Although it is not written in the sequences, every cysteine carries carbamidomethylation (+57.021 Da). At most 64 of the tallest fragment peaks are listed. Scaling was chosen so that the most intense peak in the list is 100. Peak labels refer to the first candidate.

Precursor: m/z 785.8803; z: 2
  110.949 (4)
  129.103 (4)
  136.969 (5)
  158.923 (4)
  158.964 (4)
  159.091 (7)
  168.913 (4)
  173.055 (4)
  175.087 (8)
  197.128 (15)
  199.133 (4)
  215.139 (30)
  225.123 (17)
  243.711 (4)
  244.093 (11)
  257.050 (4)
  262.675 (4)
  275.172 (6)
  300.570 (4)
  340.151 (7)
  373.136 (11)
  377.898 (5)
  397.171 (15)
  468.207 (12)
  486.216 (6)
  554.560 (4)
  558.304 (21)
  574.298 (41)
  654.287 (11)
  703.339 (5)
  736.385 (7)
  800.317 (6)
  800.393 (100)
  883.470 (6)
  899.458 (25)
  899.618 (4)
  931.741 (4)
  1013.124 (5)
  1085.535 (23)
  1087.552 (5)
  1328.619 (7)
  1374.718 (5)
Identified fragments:
275.172,y3
574.298,y5
703.339,y6
800.393,y7
899.458,y8
1085.535,y9
1328.619,y12
486.216,b5
129.103,y1-18
225.123,b2-18
340.151,b3-18
397.171,b4-18
468.207,b5-18
654.287,b6-18
215.139,a2
173.055,int DG
197.128,int VP
244.093,int DGA
159.091,W immonium
Likeliest peptide: EIDGAWVPEPW(ox)GAK [0.60] or EIDGAWVPEP(ox)WGAK [0.10]
Too few site-determining ions to place the modification firmly.

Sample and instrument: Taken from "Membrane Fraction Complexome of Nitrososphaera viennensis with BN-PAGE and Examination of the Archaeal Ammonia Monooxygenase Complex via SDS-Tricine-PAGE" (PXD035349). The sample is from Nitrososphaera viennensis EN76. Experimental condition: strain: EN76; material: membrane fraction; medium: freshwater medium with ammonium chloride and pyruvate; setting: continuous bioreactor culture; extract: n-dodecyl-beta-D-maltoside solubilised membrane proteins, gel bands. The digestion used trypsin. Source instrument: Q Exactive HF. Charge deconvolution was applied to those fragments whose charge was readable.